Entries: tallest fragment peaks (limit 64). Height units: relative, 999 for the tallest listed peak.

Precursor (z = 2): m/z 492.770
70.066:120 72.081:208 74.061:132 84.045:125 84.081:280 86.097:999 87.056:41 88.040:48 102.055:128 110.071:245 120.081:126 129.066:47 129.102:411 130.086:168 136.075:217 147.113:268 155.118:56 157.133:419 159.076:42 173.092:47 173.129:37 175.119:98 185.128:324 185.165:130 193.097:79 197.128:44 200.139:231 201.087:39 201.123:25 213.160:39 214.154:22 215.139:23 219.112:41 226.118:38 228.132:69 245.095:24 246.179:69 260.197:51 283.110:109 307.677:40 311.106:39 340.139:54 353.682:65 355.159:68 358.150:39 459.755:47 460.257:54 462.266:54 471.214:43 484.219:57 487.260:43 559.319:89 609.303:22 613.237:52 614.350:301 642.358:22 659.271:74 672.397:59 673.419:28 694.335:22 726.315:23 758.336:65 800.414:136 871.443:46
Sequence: LAADPQELK (confidence 0.99)
Formula: C43H73N11O15 | Monoisotopic mass: 983.5288 Da | Intensity explained: 55% | Backbone bonds with an ion: 5 of 8 | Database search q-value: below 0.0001 | Measured neutral mass: 983.525 Da | Residues whose order the peaks leave open: A3-D4, P5-E7
Peak labels:
| m/z | ion |
|---|---|
| 70.066 | immonium P |
| 84.045 | immonium E-H2O |
| 84.081 | immonium K-NH3 |
| 86.097 | immonium L/I |
| 88.040 | immonium D |
| 102.055 | immonium E |
| 129.102 | y(1)-H2O |
| 130.086 | y(1)-NH3 |
| 147.113 | y(1) |
| 157.133 | a(2) |
| 185.128 | b(2) |
| 226.118 | int. PQ |
| 260.197 | y(2) |
| 307.677 | y(5)++ |
| 355.159 | int. PQE |
| 614.350 | y(5) |
| 800.414 | y(7) |
| 871.443 | y(8) |

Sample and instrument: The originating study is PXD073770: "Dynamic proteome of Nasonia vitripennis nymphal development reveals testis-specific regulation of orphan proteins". Organism: Nasonia vitripennis. Cleavage enzyme: trypsin. The mass spectrometer was Q Exactive HF.